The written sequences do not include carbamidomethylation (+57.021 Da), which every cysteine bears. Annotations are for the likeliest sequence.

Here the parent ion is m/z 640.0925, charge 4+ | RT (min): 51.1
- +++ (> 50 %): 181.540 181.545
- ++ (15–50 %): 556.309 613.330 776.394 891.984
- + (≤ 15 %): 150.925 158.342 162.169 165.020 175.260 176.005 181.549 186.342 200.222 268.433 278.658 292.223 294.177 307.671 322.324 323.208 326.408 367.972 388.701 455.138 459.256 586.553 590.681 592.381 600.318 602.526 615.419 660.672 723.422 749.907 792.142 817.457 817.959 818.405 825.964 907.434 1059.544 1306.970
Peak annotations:
mz,ion
278.658,y6^2
323.208,int PPK
388.701,y8^2
459.256,y5
556.309,y6
592.381,int PPKGVL
613.330,y7
749.907,y15^2
776.394,y8
817.457,b15-NH3^2
817.959,b15-NH3^2 13C
818.405,b7
825.964,b15^2
907.434,y9
1059.544,b9
Best candidate: EKFENLGIQPPKGVLMYGPPGTGK
Probability: 0.90
PTMs: none
Monoisotopic mass: 2556.3410 Da
Explained intensity: 34%
Bonds covered: 7 of 23
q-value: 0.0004
Neutral mass: 2556.341 Da
Residues the ladder does not order: E1-G7, I8-Q9, P10-L15, P20-K24

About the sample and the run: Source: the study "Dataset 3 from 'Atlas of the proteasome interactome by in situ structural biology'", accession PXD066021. Biological source: Homo sapiens. Proteasomes in HCT116 cells with a biotin-tagged RPN11 subunit were crosslinked in situ with SDA and UV light. Crosslinked proteasomes were pulled down and analysed by crosslinking mass spectrometry to map interactions. Crosslinked peptides were enriched by size-exclusion and strong cation exchange fractionation. The sample: strain: HCT116; material: cells; genotype: RPN11 biotin-TEV tagged knock-in; treatment: in situ SDA UV crosslinking. The proteins underwent trypsin digestion. The spectra were recorded on Orbitrap Eclipse.